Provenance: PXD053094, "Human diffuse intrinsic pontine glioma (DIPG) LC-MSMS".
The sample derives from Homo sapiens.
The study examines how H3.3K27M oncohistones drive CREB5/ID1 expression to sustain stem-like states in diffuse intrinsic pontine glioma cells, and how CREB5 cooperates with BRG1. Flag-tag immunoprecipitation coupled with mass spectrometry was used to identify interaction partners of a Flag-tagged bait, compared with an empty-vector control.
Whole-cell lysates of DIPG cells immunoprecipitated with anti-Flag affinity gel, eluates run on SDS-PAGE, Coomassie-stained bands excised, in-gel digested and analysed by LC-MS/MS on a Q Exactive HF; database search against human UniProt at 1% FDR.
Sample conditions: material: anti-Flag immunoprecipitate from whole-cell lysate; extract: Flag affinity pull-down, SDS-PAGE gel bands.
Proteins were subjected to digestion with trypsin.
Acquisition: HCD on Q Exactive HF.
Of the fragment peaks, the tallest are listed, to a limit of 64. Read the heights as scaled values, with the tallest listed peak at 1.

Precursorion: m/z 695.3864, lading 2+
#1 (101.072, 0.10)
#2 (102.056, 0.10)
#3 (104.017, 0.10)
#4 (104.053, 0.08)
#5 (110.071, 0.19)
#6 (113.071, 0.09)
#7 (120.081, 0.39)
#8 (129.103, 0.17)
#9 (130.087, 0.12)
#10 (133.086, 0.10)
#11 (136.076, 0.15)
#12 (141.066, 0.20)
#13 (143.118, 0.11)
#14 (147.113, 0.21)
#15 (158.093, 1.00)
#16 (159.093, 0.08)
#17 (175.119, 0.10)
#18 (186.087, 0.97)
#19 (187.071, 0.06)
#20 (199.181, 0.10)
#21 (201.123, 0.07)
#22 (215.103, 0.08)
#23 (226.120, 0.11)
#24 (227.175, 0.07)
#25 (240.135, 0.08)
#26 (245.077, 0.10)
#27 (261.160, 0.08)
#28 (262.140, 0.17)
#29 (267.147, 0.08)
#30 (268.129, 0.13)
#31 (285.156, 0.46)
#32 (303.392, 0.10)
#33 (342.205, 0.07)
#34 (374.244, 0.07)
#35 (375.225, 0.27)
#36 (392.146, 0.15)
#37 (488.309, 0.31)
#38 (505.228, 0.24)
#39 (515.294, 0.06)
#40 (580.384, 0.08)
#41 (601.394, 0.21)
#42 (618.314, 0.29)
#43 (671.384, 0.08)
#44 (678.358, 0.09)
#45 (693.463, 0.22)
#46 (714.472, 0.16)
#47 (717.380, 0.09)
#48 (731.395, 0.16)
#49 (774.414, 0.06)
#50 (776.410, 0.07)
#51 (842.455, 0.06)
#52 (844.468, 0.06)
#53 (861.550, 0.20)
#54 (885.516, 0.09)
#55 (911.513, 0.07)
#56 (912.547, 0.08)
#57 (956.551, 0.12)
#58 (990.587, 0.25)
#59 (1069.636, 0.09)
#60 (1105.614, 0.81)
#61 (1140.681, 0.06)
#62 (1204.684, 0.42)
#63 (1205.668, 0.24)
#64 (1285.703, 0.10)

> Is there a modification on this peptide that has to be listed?
No modifications to list.

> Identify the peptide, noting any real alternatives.
NAVDEFLLLLDK
Est. probability: 99%

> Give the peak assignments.
  102.056 Imm-E
  120.081 Imm-F
  129.103 y1-H2O
  130.087 y1-NH3
  147.113 y1
  158.093 a2
  186.087 b2
  199.181 internal-LL-CO
  215.103 internal-VD
  227.175 internal-LL
  245.077 internal-DE
  261.160 internal-FL
  262.140 y2
  267.147 b3-H2O
  268.129 b3-NH3
  285.156 b3
  342.205 internal-LLD
  374.244 internal-FLL
  375.225 y3
  392.146 internal-DEF
  488.309 y4
  505.228 internal-DEFL
  601.394 y5
  714.472 y6
  861.550 y7
  990.587 y8
  1105.614 y9
  1204.684 y10